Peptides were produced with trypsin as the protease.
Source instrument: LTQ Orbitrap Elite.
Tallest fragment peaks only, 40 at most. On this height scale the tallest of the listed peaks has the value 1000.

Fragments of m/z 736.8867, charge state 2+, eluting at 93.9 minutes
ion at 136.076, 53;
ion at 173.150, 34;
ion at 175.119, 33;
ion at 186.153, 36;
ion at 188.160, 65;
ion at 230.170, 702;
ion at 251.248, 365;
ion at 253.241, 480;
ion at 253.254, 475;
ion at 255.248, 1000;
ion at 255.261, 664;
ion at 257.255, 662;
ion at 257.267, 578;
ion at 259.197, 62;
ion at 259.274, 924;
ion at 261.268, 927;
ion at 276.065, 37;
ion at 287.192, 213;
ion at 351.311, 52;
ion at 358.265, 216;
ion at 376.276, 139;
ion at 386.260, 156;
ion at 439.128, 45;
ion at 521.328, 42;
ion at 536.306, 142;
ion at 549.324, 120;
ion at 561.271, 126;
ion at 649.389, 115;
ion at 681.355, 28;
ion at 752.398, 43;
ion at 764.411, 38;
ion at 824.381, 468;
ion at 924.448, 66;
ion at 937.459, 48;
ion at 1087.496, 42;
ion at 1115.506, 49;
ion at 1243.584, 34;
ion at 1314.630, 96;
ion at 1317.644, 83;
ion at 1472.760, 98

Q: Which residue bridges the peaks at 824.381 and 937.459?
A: Here the gap is 113.078, a match for leucine or isoleucine (L/I) with its residue mass of 113.084.

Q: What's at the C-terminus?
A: K (lysine).

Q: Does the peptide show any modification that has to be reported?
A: Yes - a TMT 6/10/11-plex tag on the N-terminus, carbamidomethylation on C4, carbamidomethylation on C7 and a TMT 6/10/11-plex tag on K8.

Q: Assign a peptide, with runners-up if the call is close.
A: [TMT6plex]-GVYC[Carbamidomethyl]DIC[Carbamidomethyl]K[TMT6plex]
Reliability: confident, 99%
Other candidates: none close

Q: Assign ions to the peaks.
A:
cleaved tag: 230.170
b5: 824.381
a2: 358.265
b1: 287.192
b2: 386.260
y2: 536.306
y1: 376.276
b3: 549.324
y3: 649.389
parent: 1472.760
y5: 924.448
a1: 259.197
Imm-Y: 136.076
b6: 937.459
int(YC[Carbamidomethyl]D): 439.128
a3: 521.328
y4: 764.411

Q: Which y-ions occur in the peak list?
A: y1, y2, y3, y4 and y5.

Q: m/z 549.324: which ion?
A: The annotation at m/z 549.324 is b3, which stands for the first 3 residues (GVY), charge 1+.

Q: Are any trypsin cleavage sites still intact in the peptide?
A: No missed cleavages.

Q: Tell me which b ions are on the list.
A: b1, b2, b3, b5 and b6.